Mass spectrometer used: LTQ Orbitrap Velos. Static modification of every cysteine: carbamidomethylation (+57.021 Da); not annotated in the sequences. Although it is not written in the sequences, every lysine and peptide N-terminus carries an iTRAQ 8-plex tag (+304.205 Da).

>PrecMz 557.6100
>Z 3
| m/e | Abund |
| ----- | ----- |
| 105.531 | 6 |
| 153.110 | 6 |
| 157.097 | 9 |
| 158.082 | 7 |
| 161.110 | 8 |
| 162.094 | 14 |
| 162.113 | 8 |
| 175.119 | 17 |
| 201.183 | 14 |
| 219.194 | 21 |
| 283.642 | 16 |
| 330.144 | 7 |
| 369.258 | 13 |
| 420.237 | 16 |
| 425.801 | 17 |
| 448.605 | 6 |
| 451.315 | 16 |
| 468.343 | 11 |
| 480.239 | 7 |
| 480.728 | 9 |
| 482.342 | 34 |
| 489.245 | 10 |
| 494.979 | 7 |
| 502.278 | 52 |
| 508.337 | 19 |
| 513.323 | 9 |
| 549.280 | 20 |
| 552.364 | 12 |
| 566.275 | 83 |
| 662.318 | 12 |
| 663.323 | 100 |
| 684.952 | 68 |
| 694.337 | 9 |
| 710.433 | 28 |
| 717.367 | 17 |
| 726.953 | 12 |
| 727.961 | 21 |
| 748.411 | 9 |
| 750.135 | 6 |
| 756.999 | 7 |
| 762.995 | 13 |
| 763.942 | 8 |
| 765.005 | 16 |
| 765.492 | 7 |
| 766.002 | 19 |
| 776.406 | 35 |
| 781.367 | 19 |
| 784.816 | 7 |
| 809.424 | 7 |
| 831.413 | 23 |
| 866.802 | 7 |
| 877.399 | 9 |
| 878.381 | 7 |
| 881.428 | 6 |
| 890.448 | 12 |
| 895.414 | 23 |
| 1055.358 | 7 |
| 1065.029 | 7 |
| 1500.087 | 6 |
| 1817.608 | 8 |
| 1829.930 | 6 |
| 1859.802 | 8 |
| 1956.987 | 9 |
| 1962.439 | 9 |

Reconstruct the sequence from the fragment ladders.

The precursor sits at m/z 557.6100 with charge 3+, so the neutral mass is 1669.808 Da.

y ladder from the C-terminus, baseline water + proton = 19.018:
y1 175.119: +156.101 = R
y(n) 566.275: +391.156 = a gap, not read here
y(n) 694.337: +128.062 = Q
y(n) 781.367: +87.030 = S
y(n) 895.414: +114.047 = N
Between the last y ion and the whole peptide (MH+): 775.40 = a gap, not read here

Reading from the N-terminal end, the b series starts at a proton (1.007):
b1 420.237: +419.230 = D with the terminal +304.21
b2 549.280: +129.043 = E
b3 663.323: +114.043 = N
b4 776.406: +113.083 = L/I
b5 890.448: +114.042 = N

Partial sequence: DENLNSQ[gap 391.156]R. Read L as L or I.

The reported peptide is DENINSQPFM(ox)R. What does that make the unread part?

PFM(ox) accounts for the 391.156 gap (calc. 391.157).
The peptide's calculated mass is 1669.804 Da.

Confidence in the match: good, 90%
Lower-ranked matches: DENINSQP(ox)FMR - speculative, 5%
Fragment ions for the first candidate:
* 663.323 = b3
* 566.275 = y4
* 502.278 = y4-CH4SO
* 776.406 = b4
* 895.414 = y7
* 831.413 = y7-CH4SO
* 549.280 = b2
* 781.367 = y6
* 717.367 = y6-CH4SO
* 175.119 = y1
* 283.642 = y4²⁺
* 420.237 = b1
* 890.448 = b5
* 877.399 = y7-H2O
* 694.337 = y5
* 748.411 = a4
* 878.381 = y7-NH3
* 330.144 = int(NSQ)